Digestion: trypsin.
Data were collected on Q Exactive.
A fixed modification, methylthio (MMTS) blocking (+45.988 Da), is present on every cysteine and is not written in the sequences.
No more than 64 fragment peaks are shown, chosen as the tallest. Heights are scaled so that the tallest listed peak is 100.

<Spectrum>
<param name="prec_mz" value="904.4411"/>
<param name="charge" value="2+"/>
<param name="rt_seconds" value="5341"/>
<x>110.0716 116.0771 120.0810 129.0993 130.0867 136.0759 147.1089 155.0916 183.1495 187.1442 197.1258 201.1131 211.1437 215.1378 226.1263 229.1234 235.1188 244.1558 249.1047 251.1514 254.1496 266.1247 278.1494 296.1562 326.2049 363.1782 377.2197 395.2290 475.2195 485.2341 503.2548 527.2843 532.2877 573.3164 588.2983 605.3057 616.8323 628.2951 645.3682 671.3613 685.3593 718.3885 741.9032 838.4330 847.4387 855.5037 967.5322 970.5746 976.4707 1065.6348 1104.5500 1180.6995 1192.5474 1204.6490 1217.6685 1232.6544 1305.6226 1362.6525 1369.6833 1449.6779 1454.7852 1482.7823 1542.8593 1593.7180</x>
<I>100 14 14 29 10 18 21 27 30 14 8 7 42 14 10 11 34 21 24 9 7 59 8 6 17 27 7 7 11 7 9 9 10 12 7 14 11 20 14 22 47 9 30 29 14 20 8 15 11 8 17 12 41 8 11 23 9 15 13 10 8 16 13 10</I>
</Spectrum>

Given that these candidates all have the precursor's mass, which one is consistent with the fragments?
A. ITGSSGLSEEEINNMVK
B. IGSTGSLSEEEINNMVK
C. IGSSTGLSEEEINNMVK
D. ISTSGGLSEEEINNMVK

Choice A (ITGSSGLSEEEINNMVK).

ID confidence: 0.99
Ions assigned: 377.2197 [y3]; 605.3057 [y5]; 718.3885 [y6]; 847.4387 [y7]; 976.4707 [y8]; 1192.5474 [y10]; 1305.6226 [y11]; 1362.6525 [y12]; 1449.6779 [y13]; 1593.7180 [y15]; 215.1378 [b2]; 130.0867 [y1-17]; 197.1258 [b2-18]; 254.1496 [b3-18]; 485.2341 [b6-18]; 187.1442 [a2]